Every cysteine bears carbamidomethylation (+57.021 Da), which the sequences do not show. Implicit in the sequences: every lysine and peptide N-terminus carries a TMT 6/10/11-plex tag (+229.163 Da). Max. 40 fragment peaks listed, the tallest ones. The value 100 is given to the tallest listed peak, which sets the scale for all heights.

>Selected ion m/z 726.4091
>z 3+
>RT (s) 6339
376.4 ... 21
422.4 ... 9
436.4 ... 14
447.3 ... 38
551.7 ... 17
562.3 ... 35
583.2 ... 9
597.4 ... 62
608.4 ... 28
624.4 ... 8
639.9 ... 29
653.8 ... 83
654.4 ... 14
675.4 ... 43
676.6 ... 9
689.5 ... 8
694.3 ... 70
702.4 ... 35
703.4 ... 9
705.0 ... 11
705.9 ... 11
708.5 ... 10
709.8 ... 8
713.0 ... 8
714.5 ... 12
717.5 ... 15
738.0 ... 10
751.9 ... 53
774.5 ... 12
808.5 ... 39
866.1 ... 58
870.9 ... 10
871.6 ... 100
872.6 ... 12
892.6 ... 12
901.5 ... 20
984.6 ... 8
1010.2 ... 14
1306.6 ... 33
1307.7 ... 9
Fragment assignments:
ion	m/z
y1 +K	376.4
y2 +A	447.3
y3 +D	562.3
y4 +I	675.4
y5 +V	774.5
y6 +P	871.6
y6²⁺	436.4
y7 +L	984.6
b4	714.5
b5²⁺ +E	422.4
b7²⁺ +W(kyn)C	597.4
b8 +L	1306.6
b8²⁺	653.8
b9²⁺ +P	702.4
b10²⁺ +V	751.9
b11²⁺ +I	808.5
b12²⁺ +D	866.1
b13²⁺ +A	901.5
b13-H2O²⁺	892.6
y4 isotope	676.6
y6 isotope	872.6
b8 isotope	1307.7
Top candidate: RNTLEW(kyn)CLPVIDAK (confidence 90%)
PTMs: oxidation to kynurenine on W6 | Theoretical neutral mass: 2176.2080 Da | Share of listed intensity explained: 71% | Backbone bonds with an ion: 9 of 13 | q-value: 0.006 | Source protein: Coatomer subunit delta (ARCN1, P48444) | Protein positions: 435-448 | Measured neutral mass: 2176.205 Da | Stretches of unproven order: R1-L4, W6-C7

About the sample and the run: The biological material was derived from Homo sapiens. Experimental condition: fraction: 18. Protease used: trypsin. MS2 spectra: CID, acquired on Orbitrap Fusion Lumos. The fragment scans are low resolution (about ±0.5 m/z).